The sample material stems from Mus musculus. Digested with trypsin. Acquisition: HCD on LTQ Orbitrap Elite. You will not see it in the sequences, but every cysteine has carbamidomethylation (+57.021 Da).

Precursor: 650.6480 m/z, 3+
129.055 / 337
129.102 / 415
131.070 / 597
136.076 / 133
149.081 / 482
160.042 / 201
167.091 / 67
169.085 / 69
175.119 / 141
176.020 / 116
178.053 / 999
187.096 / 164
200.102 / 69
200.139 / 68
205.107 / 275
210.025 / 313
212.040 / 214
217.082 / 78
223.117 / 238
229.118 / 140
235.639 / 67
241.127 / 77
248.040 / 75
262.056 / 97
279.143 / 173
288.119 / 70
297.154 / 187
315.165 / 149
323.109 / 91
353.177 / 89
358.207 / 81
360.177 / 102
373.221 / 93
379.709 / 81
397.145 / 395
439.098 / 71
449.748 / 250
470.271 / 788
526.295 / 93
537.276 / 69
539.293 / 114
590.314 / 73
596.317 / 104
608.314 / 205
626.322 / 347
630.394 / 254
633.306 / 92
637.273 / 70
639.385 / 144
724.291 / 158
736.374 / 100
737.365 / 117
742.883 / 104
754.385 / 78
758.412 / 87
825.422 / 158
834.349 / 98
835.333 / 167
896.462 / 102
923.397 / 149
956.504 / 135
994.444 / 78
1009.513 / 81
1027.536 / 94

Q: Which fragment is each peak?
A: 175.119 [y1+], 373.221 [y3+], 470.271 [y4+], 235.639 [y4++], 637.273 [y5+], 724.291 [y6+], 923.397 [y8+], 994.444 [y9+], 200.139 [b2+], 358.207 [b4+], 526.295 [b6+], 639.385 [b7+], 956.504 [b10+], 1027.536 [b11+], 539.293 [y5-H3PO4+], 626.322 [y6-H3PO4+], 754.385 [y7-H3PO4+], 834.349 [y7-H2O+], 835.333 [y7-NH3+], 825.422 [y8-H3PO4+], 896.462 [y9-H3PO4+], 1009.513 [b11-H2O+], 288.119 [int. SEA]

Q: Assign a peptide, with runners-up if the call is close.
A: AKGTPALTSEAAQSS[+79.9663]PPTR
Match confidence: 0.98